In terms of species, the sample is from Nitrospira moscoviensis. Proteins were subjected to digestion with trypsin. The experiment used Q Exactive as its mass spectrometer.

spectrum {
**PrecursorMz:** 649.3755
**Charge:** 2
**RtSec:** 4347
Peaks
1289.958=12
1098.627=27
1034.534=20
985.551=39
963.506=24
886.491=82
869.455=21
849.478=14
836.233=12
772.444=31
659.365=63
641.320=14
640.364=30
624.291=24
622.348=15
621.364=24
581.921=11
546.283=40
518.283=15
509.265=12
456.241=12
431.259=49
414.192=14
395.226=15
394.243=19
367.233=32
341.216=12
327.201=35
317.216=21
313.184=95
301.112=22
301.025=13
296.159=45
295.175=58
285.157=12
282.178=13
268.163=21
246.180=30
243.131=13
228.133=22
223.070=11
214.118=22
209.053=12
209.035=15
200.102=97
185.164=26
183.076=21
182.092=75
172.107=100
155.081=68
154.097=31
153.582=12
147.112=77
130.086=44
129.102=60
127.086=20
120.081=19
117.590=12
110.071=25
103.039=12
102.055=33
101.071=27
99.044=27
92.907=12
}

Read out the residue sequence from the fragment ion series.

Given a precursor m/z of 649.3755 and a charge of 2+, the neutral mass equals 1296.736 Da.

Reading the y ions from the C-terminus, with water plus a proton (19.018) as the start:
y1 147.112: +128.094 = K
y2 246.180: +99.068 = V
y3 317.216: +71.036 = A
y4 431.259: +114.043 = N
y5 546.283: +115.024 = D
y6 659.365: +113.082 = L/I
y7 772.444: +113.079 = L/I
y8 886.491: +114.047 = N
y9 985.551: +99.060 = V
y10 1098.627: +113.076 = L/I
From: last y ion; to: whole peptide (MH+); difference: 199.12 = possibly A + K

Here is the b series, read from the N-terminus and starting from a proton (1.007):
b2 200.102: +199.095 = possibly A + Q
b3 313.184: +113.082 = L/I

Putting the steps together: (199.095 Da)LVNLLDNAVK. This is not a full sequence. Read L as L or I.

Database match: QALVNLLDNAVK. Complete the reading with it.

The gap of 199.095 is QA, calculated 199.096.
Total: 1296.740 Da calculated, 1296.736 Da from the precursor.

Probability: 0.99
Fragment ions:
- 101.07: a1
- 129.10: y1-H2O
- 130.09: y1-NH3
- 147.11: y1
- 172.11: a2
- 182.09: b2-H2O
- 183.08: b2-NH3
- 200.10: b2
- 214.12: int(VN)
- 228.13: int(NL)
- 246.18: y2
- 295.18: b3-H2O
- 296.16: b3-NH3
- 301.11: int(DNA)
- 313.18: b3
- 317.22: y3
- 327.20: int(LVN)
- 341.22: int(NLL)
- 394.24: b4-H2O
- 395.23: b4-NH3
- 414.19: int(LDNA)
- 431.26: y4
- 456.24: int(NLLD)
- 509.27: b5-NH3
- 546.28: y5
- 621.36: b6-H2O
- 622.35: b6-NH3
- 640.36: p-H2O 2+
- 659.37: y6
- 772.44: y7
- 849.48: b8-H2O
- 869.46: y8-NH3
- 886.49: y8
- 963.51: b9-H2O
- 985.55: y9
- 1034.53: b10-H2O
- 1098.63: y10